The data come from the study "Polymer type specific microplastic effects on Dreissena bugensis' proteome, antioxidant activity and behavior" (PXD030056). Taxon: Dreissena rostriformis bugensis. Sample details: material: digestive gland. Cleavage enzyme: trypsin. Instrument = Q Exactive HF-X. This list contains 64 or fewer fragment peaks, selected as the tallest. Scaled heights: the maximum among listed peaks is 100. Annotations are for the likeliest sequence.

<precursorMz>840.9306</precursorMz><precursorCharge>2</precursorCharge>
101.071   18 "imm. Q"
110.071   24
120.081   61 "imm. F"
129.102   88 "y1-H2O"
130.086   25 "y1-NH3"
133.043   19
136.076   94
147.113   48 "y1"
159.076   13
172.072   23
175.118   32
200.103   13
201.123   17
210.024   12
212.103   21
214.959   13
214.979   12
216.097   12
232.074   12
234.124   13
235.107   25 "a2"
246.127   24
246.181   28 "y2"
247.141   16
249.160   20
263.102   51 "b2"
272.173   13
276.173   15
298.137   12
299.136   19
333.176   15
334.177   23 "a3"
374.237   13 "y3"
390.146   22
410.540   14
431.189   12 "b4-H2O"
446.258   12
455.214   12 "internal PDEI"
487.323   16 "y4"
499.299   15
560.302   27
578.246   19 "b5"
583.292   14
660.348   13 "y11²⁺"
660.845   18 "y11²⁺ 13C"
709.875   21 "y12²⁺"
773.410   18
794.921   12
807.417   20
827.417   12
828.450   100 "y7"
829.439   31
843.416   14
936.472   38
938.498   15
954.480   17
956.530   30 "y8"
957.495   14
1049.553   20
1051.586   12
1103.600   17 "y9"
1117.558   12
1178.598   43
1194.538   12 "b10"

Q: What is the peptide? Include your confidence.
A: FDVSEFKPDEIQVK
Confidence: near certain
Other possibilities: n/a

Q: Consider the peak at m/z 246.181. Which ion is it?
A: mz=246.181; ion=y2; description=the last 2 residues (VK), charge 1+

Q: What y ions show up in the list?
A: y1, y2, y3, y4, y7, y8, y9, y11 and y12.

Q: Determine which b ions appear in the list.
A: b2, b5 and b10.

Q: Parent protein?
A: SHSP domain-containing protein (DPMN_007994, A0A9D4RWX0, Dreissena polymorpha), residues 91 to 104.